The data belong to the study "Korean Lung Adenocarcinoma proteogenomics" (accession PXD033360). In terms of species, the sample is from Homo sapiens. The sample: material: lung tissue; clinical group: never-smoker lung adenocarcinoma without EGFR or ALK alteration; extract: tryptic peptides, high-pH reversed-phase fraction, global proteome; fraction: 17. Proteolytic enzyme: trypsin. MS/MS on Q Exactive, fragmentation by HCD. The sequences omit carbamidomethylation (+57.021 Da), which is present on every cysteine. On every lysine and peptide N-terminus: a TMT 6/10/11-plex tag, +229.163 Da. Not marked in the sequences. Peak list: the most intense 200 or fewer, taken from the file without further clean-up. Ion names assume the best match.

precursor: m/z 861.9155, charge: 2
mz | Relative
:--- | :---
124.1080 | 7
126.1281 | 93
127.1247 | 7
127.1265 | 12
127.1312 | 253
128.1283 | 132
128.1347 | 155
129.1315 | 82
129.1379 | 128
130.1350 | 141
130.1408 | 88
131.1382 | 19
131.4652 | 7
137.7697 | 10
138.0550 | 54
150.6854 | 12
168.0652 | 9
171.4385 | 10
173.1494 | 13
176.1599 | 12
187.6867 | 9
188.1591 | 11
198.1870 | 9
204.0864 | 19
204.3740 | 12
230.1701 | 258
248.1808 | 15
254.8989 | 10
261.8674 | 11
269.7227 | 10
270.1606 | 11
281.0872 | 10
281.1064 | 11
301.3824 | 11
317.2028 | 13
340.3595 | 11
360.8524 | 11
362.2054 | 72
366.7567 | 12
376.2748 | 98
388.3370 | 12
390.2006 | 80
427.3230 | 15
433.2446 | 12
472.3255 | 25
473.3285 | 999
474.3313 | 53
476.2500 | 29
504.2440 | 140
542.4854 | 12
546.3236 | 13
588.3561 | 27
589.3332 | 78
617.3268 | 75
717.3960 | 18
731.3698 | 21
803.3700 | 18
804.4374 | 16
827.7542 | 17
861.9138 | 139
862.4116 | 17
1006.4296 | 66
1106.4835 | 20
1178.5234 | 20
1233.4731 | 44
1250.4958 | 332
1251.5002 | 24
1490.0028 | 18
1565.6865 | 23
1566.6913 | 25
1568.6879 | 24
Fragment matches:
376.27 → y1
473.33 → y2
588.36 → y3
717.40 → y4
390.20 → b1
504.24 → b2
617.33 → b3
731.37 → b4
1006.43 → b6
1250.50 → b8
1233.47 → b8-NH3
362.21 → a1
476.25 → a2
589.33 → a3
861.91 → prec^2
230.17 → whole tag
126.13 → tag reporter
127.12 → tag reporter
127.13 → tag reporter
127.13 → tag reporter
128.13 → tag reporter
128.13 → tag reporter
129.13 → tag reporter
129.14 → tag reporter
130.14 → tag reporter
130.14 → tag reporter
131.14 → tag reporter
474.33 → y2+i
862.41 → prec^2+i
1251.50 → b8+i
Possible sequences:
1. CNINCDEDPK, 99%
PTMs: only the fixed ones
Chemical formula: C64[13C]8H117N17[15N]2O25S2
Theoretical neutral mass: 1721.8119 Da
Precursor mass error: +2.7 ppm
Intensity explained: 86%
Backbone bonds with an ion: 8 of 9
Observed mass: 1721.816 Da